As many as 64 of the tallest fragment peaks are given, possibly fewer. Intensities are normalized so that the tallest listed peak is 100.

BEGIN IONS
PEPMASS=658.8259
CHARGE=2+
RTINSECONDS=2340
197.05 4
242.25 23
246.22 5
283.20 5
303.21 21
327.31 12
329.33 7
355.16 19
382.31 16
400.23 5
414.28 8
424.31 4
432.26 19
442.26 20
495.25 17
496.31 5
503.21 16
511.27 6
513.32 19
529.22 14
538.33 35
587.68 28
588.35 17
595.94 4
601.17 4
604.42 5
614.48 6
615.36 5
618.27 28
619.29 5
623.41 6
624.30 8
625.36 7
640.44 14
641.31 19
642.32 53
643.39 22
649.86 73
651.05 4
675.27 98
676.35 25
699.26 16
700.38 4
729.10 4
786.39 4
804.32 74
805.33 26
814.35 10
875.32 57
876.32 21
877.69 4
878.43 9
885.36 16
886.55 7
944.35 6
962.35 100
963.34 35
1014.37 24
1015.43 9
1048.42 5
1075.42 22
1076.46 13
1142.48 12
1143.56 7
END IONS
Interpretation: AAVISAEGDAEGAR - very strong, 99%
Mods: none | Chemical formula: C53H89N17O22 | Theoretical neutral mass: 1315.6368 Da | Mass error: +0.3 ppm | Explained intensity: 87% | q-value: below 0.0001 | Precursor neutral mass: 1315.637 Da | Stretches of unproven order: none
Peak identities: 246.22 (y2 +AR); 303.21 (y3 +G); 432.26 (y4 +E); 503.21 (y5 +A); 618.27 (y6 +D); 675.27 (y7 +G); 804.32 (y8 +E); 875.32 (y9 +A); 962.35 (y10 +S); 1075.42 (y11 +I); 538.33 (y11²⁺); 587.68 (y12²⁺ +V); 623.41 (y13²⁺ +A); 242.25 (b3 +AAV); 355.16 (b4 +I); 442.26 (b5 +S); 513.32 (b6 +A); 642.32 (b7 +E); 699.26 (b8 +G); 814.35 (b9 +D); 885.36 (b10 +A); 1014.37 (b11 +E); 1142.48 (b13 +GA); 601.17 (y6-NH3); 944.35 (y10-H2O); 529.22 (y11-H2O²⁺); 424.31 (b5-H2O); 495.25 (b6-H2O); 624.30 (b7-H2O); 327.31 (a4); 414.28 (a5); 649.86 (precursor-H2O²⁺); 496.31 (b6-H2O isotope); 619.29 (y6 isotope); 643.39 (b7 isotope); 676.35 (y7 isotope); 700.38 (b8 isotope); 805.33 (y8 isotope); 876.32 (y9 isotope); 886.55 (b10 isotope); 963.34 (y10 isotope); 1015.43 (b11 isotope); 1076.46 (y11 isotope); 1143.56 (b13 isotope)

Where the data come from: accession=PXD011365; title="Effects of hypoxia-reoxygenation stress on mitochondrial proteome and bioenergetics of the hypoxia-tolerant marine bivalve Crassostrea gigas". The sample under study is from Magallana gigas. Sample conditions: material: gill mitochondria; extract: phosphoprotein-enriched mitochondrial proteins. The peptides come from proteins digested with trypsin. Fragment ions were generated by CID. Fragment m/z values are accurate only to about 0.5.